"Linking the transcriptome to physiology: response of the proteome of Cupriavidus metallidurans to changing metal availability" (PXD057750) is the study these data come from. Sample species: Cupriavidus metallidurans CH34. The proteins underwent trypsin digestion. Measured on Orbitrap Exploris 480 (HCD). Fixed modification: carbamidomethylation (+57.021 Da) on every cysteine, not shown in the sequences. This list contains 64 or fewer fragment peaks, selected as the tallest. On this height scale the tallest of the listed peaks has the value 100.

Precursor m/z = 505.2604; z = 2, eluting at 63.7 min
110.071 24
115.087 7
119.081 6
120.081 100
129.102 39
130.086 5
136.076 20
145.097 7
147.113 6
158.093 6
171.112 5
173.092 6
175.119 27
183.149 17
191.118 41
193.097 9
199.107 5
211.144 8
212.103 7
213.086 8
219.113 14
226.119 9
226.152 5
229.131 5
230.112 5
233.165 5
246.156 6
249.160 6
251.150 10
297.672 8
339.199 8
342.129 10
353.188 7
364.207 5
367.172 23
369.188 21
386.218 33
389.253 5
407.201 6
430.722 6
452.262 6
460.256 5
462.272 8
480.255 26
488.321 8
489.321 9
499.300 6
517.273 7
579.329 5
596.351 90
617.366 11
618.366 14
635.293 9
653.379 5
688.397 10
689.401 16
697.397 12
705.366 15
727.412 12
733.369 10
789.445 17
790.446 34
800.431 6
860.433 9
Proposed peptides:
  LYGMALDAR [90%]
Chemical formula: C44H72N12O13S | Calculated monoisotopic mass: 1008.5063 Da | Error: -0.0 ppm | Matched intensity: 9% | Cleavages seen: 3 of 8 | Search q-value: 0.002 | Source protein: Uncharacterized protein (Rmet_4006, Q1LG52) | Position in protein: 57-65 | Taxon: Cupriavidus metallidurans | Measured neutral mass: 1008.506 Da | Order taken from the database: L1-Y2, G3-D7
Ion assignments: imm(Y) 136.076; y_1-NH3 158.093; y_1 175.119; y_2-NH3 229.131; y_2 246.156; a_2 249.160; y_7 733.369
Likely also present: TQHLPQITPLPNR, charge 3, m/z 505.62; its peaks: b_2 230.112; b_3 367.172; y_3 386.218; b_4 480.255; y_4 499.300; y_5 596.351; y_6 697.397; b_6 705.366